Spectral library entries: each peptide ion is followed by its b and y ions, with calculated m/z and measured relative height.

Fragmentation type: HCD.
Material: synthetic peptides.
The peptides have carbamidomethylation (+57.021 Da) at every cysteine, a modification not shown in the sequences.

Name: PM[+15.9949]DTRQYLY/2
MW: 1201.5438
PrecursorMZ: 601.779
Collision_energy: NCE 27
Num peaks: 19
182.0812 23 y1
245.0954 17 b2
295.1652 14 y2
309.1392 2 b5++
360.1224 7 b3
373.1685 15 b6++
454.7002 100 b7++
458.2286 1 y3
461.1701 1 b4
479.7351 7 y7++
511.2422 82 b8++
617.2712 4 b5
742.3882 4 y5
745.3298 9 b6
843.4359 19 y6
908.3931 34 b7
958.4629 43 y7
1021.4772 18 b8
1105.4983 25 y8

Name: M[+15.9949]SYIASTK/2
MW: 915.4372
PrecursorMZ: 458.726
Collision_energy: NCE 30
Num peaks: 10
147.1128 42 y1
235.0747 31 b2
248.1605 28 y2
260.1605 2 y5++
335.1925 39 y3
398.1380 17 b3
406.2296 100 y4
519.3137 65 y5
682.3770 54 y6
769.4091 27 y7

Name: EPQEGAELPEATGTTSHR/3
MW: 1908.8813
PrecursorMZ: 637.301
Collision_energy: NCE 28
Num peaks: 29
175.1190 6 y1
227.1026 16 b2
301.1562 1 y5++
312.1779 1 y2
329.6670 6 y6++
355.1612 4 b3
380.1908 9 y7++
399.2099 5 y3
415.7094 8 y8++
484.2038 1 b4
500.2576 10 y4
528.7571 100 y10++
585.2991 27 y11++
601.3052 9 y5
612.2624 4 b6
649.8204 16 y12++
658.3267 33 y6
685.3389 13 y13++
713.8497 46 y14++
741.3050 9 b7
759.3744 31 y7
778.3710 15 y15++
830.4115 21 y8
842.4003 5 y16++
854.3890 23 b8
959.4541 11 y9
1056.5068 46 y10
1080.4844 4 b10
1169.5909 1 y11

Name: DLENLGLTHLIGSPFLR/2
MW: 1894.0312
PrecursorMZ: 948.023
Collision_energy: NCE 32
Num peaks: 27
175.1190 26 y1
229.1183 43 b2
358.1609 29 b3
472.2038 33 b4
520.3060 7 y9++
532.3242 36 y4
570.8298 4 y10++
585.2878 21 b5
619.3562 14 y5
642.3093 16 b6
655.8826 15 y12++
676.3777 100 y6
712.4246 5 y13++
769.4461 17 y14++
789.4617 83 y7
833.9674 6 y15++
856.4411 4 b8
890.5094 6 y16++
902.5458 65 y8
993.5000 17 b9
1039.6047 71 y9
1140.6523 84 y10
1219.6681 17 b11
1253.7365 18 y11
1310.7579 75 y12
1423.8420 5 y13
1537.8849 7 y14

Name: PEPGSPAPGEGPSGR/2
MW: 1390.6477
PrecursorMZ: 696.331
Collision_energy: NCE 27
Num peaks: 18
175.1190 1 y1
227.1026 13 b2
324.1554 1 b3
378.6854 1 y8++
381.1768 1 b4
462.7303 4 y10++
468.2089 5 b5
473.2467 2 y5
506.2463 1 y11++
583.2834 100 y13++
636.2988 2 b7
647.8047 3 y14++
756.3635 12 y8
827.4006 2 y9
924.4534 17 y10
1011.4854 2 y11
1068.5068 2 y12
1165.5596 15 y13

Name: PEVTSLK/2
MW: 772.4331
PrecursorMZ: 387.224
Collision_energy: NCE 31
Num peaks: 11
147.1128 56 y1
227.1026 78 b2
260.1969 20 y2
326.1711 28 b3
347.2289 26 y3
427.2187 7 b4
448.2766 39 y4
514.2507 11 b5
547.3450 81 y5
627.3348 1 b6
676.3876 100 y6

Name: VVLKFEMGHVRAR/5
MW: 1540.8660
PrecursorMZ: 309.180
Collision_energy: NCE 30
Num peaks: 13
175.1190 23 y1
199.1441 3 b2
246.1561 5 y2
319.6959 13 y5++
348.2066 28 y6++
410.8890 3 y10+++
413.7269 51 y7++
478.2482 37 y8++
501.3256 3 y4
521.2811 3 b9++
551.7823 100 y9++
615.8298 13 y10++
826.4465 3 y7

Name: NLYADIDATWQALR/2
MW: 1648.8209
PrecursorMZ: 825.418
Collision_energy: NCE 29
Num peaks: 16
175.1190 17 y1
228.1343 78 b2
288.2030 5 y2
359.2401 14 y3
391.1976 82 b3
462.2347 10 b4
487.2987 18 y4
577.2617 16 b5
673.3780 22 y5
774.4257 34 y6
845.4628 51 y7
960.4897 100 y8
1073.5739 44 y9
1188.6007 75 y10
1259.6378 96 y11
1422.7012 66 y12

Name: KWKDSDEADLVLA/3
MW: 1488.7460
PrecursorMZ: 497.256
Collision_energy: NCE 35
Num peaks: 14
203.1390 53 y2
315.1815 7 b2
443.2765 3 b3
445.2061 5 b7++
480.7247 10 b8++
538.2382 100 b9++
558.3035 7 b4
594.7802 40 b10++
644.3144 7 b11++
760.3624 6 b6
889.4050 6 b7
960.4421 6 b8
1075.4691 28 b9
1188.5531 19 b10

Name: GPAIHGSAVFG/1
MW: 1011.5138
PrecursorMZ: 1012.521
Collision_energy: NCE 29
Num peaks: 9
226.1186 12 b3
476.2616 77 b5
533.2831 23 b6
620.3151 27 b7
674.3256 68 y7
691.3522 61 b8
787.4097 8 y8
790.4206 100 b9
937.4890 53 b10

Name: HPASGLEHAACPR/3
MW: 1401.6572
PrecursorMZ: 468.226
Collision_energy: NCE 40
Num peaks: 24
175.1190 28 y1
235.1190 43 b2
272.1717 30 y2
346.6718 5 b7++
356.1714 30 y6++
393.1881 4 b4
420.6927 3 y7++
432.2024 23 y3
450.2096 11 b5
486.2383 3 b10++
503.2395 59 y4
505.7455 5 y9++
549.2615 18 y10++
563.2936 10 b6
574.2766 100 y5
584.7800 9 y11++
633.3064 10 y12++
692.3362 17 b7
711.3355 53 y6
840.3781 28 y7
953.4622 6 y8
1010.4836 9 y9
1097.5156 14 y10
1168.5527 6 y11

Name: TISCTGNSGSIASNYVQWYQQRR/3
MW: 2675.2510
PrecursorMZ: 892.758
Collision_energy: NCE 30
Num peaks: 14
175.1190 11 y1
215.1390 43 b2
302.1711 13 b3
764.3762 15 y11++
799.8948 26 y12++
856.4368 17 y13++
899.9528 22 y14++
928.4636 53 y15++
971.9796 48 y16++
1029.0010 27 y17++
1057.5117 96 y18++
1108.0356 69 y19++
1188.0509 19 y20++
1231.5669 100 y21++